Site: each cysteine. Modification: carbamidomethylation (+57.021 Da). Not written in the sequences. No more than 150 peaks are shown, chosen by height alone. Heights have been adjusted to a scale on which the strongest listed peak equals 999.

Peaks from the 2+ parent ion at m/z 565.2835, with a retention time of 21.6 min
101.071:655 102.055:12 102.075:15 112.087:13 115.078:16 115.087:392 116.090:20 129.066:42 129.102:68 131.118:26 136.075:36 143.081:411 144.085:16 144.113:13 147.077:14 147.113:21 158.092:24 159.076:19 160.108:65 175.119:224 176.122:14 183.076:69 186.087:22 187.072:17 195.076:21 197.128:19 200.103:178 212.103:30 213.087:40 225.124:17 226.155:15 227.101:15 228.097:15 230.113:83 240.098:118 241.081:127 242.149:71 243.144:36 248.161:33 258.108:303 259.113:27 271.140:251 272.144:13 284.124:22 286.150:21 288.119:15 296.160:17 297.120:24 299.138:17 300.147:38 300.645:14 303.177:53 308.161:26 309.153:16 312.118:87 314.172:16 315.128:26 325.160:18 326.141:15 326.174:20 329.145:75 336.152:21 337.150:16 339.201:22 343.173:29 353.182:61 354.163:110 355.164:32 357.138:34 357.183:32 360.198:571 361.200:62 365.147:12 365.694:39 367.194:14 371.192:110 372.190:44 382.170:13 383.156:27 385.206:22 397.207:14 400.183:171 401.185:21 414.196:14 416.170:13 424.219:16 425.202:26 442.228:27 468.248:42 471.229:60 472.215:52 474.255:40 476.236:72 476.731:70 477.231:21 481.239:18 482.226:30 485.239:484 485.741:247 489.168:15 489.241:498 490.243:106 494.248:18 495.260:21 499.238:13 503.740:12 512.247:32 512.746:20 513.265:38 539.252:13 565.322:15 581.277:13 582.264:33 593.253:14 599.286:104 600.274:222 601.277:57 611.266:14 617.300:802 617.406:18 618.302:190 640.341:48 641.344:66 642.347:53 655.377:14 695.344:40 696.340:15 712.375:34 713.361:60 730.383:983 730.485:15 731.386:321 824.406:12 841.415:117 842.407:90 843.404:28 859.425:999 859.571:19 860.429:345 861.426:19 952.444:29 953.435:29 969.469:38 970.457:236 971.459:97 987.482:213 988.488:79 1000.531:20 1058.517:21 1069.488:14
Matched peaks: 175.119 is y1 | 303.177 is y2 | 360.198 is y3 | 489.241 is y4 | 617.300 is y5 | 309.153 is y5++ | 730.383 is y6 | 365.694 is y6++ | 859.425 is y7 | 987.482 is y8 | 494.248 is y8++ | 1058.517 is y9 | 143.081 is b2 | 271.140 is b3 | 400.183 is b4 | 513.265 is b5 | 158.092 is y1-NH3 | 286.150 is y2-NH3 | 343.173 is y3-NH3 | 471.229 is y4-H2O | 472.215 is y4-NH3 | 599.286 is y5-H2O | 600.274 is y5-NH3 | 300.147 is y5-H2O++ | 712.375 is y6-H2O | 713.361 is y6-NH3 | 357.183 is y6-NH3++ | 841.415 is y7-H2O | 842.407 is y7-NH3 | 969.469 is y8-H2O | 970.457 is y8-NH3 | 485.239 is y8-H2O++ | 382.170 is b4-H2O | 383.156 is b4-NH3 | 495.260 is b5-H2O | 115.087 is a2 | 243.144 is a3 | 372.190 is a4 | 159.076 is int(EG-CO) | 186.087 is int(GQ) | 187.072 is int(EG) | 200.103 is int(AQ) | 230.113 is int(QE-CO) | 240.098 is int(QE-H2O) | 242.149 is int(LQ) | 258.108 is int(QE) | 297.120 is int(QEG-H2O) | 315.128 is int(QEG) | 329.145 is int(AQE) | 353.182 is int(QEL-H2O) | 371.192 is int(QEL) | 442.228 is int(AQEL) | 101.071 is imm. Q | 102.055 is imm. E | 112.087 is imm. R-NH3 | 102.075 is imm. Q 13C | 116.090 is a2 13C | 144.085 is b2 13C | 176.122 is y1 13C | 259.113 is int(QE) 13C | 272.144 is b3 13C | 361.200 is y3 13C | 401.185 is b4 13C | 485.741 is y8-H2O++ 13C | 490.243 is y4 13C | 601.277 is y5-NH3 13C | 618.302 is y5 13C | 731.386 is y6 13C | 843.404 is y7-NH3 13C | 860.429 is y7 13C | 861.426 is y7 13C2 | 971.459 is y8-NH3 13C | 988.488 is y8 13C
Candidate: AAQELQEGQR
Assignment confidence: 99%
Modifications: none
Molecular formula: C45H76N16O18
Matched intensity: 83%
Backbone bonds with an ion: 9 of 9
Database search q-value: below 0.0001
Source protein: Cystathionine beta-synthase (CBS, P35520)
Precursor neutral mass: 1128.552 Da
Residues the ladder does not order: none

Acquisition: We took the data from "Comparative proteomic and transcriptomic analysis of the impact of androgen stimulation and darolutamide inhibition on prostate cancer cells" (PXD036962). organism=Homo sapiens. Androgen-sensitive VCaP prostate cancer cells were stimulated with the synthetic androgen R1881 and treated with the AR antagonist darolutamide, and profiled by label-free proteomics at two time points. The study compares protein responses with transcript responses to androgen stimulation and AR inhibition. Sample conditions: strain: VCaP; material: prostate cancer cell line. Digestion protease: trypsin. Instrument = Q Exactive Plus; fragmentation = HCD.